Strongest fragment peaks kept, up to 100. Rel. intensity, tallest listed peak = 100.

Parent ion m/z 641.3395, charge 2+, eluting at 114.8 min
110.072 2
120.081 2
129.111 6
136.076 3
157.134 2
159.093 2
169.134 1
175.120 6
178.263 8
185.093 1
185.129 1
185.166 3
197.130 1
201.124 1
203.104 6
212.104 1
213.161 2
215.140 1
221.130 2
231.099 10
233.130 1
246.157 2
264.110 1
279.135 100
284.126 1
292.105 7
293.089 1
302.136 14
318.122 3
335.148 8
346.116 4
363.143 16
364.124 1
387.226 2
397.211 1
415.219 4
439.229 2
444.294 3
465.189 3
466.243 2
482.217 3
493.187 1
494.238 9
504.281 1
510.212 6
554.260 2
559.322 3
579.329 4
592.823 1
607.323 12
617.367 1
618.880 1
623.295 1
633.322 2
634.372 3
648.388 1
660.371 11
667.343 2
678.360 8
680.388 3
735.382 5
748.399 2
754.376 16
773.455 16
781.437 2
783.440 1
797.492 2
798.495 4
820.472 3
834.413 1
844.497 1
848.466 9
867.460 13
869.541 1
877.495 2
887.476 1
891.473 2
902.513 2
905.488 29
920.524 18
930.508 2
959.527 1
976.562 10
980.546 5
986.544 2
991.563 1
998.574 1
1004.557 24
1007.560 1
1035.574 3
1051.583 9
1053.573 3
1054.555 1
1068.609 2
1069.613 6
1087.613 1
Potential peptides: {"TEALISIDTYR": "confident, 99%"}
Precursor mass error: +2.5 ppm
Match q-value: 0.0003
Protein: Dihydropteroate synthase (folP, Q2K7S0)
Organism: Rhizobium etli
Ion assignments: 754.38 y6 | 302.14 b3 | 867.46 y7 | 231.10 b2 | 1051.58 y9 | 175.12 y1 | 203.10 a2 | 980.55 y8 | 415.22 b4 | 136.08 Y immonium | 439.23 y3 | 387.23 a4 | 667.34 y5 | 554.26 y4 | 397.21 b4-H2O | 284.13 b3-H2O

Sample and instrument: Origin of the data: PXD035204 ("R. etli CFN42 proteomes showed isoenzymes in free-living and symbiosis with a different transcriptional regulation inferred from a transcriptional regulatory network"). Species sampled: Rhizobium etli CFN 42. Experimental condition: strain: CFN42; material: bacteroids from root nodules; setting: symbiosis with Phaseolus vulgaris; time: 18 days post-inoculation. Proteolysis: trypsin. These are HCD spectra acquired on LTQ.